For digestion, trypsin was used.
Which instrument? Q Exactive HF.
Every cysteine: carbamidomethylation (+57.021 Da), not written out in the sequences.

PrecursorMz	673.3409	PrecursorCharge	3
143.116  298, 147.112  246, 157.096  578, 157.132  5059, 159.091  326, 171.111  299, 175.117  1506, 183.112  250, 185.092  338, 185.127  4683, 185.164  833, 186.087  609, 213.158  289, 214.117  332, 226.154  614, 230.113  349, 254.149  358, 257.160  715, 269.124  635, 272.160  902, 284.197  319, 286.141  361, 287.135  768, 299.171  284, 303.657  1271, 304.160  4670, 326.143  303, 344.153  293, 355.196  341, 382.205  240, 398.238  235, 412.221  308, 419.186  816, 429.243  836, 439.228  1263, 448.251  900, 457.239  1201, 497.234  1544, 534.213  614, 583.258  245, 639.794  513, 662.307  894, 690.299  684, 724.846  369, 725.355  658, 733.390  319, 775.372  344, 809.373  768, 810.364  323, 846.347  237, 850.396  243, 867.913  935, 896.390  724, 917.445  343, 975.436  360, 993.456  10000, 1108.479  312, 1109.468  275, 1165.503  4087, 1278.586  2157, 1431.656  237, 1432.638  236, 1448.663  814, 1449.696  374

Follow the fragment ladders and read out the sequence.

With a charge of 3+, the precursor at m/z 673.3409 amounts to 2017.001 Da as a neutral molecule.

We read the y series from the C-terminus, starting from water plus a proton (19.018):
y1 175.117: +156.099 = R
y2 304.160: +129.043 = E
y3 419.186: +115.026 = D
y4 534.213: +115.027 = D
y5 662.307: +128.094 = K
y6 809.373: +147.066 = F
y8 993.456: +184.083 = a gap that fits P + S (order open)
y9 1108.479: +115.023 = D
y10 1165.503: +57.024 = G
y11 1278.586: +113.083 = L/I
Step from the final y ion to the whole peptide (MH+): 739.42 = an open gap

Stepping through the b ions from the N-terminus, beginning from a proton (1.007):
b2 185.127: +184.120 = a gap that fits A + L/I (order open)
b3 284.197: +99.070 = V
b ion 398.238: +114.041 = perhaps N, or G + G

Joining the ladders at b 398.238 and y 1278.586: 342.19 = a gap that fits R + W (order open)

Sequence with mass gaps: [gap 184.120]V[gap 114.041][gap 342.19]LGD[gap 184.083]FKDDER. Mass does not tell L from I, so L stands for either.

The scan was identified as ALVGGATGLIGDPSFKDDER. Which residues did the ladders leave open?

AL accounts for the 184.120 gap (calc. 184.121).
GG accounts for the 114.041 gap (calc. 114.043).
ATGL accounts for the 342.19 gap (calc. 342.190).
PS accounts for the 184.083 gap (calc. 184.085).
Peptide mass: 2017.012 Da (calculated).

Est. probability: 99%
Fragment assignments: 175.117 (y1), 304.160 (y2), 419.186 (y3), 534.213 (y4), 662.307 (y5), 809.373 (y6), 993.456 (y8), 497.234 (y8(2+)), 1108.479 (y9), 1165.503 (y10), 583.258 (y10(2+)), 1278.586 (y11), 639.794 (y11(2+)), 724.846 (y13(2+)), 775.372 (y14(2+)), 867.913 (y17(2+)), 917.445 (y18(2+)), 185.127 (b2), 284.197 (b3), 398.238 (b5), 287.135 (y2-NH3), 975.436 (y8-H2O), 1431.656 (y13-NH3), 157.132 (a2), 143.116 (int(GL-CO)), 157.096 (int(VG)), 171.111 (int(GL)), 185.092 (int(PS)), 185.164 (int(LV-CO)), 186.087 (int(GGA)), 213.158 (int(LV)), 214.117 (int(VGG)), 230.113 (int(GAT)), 254.149 (int(TGL-H2O)), 272.160 (int(TGL))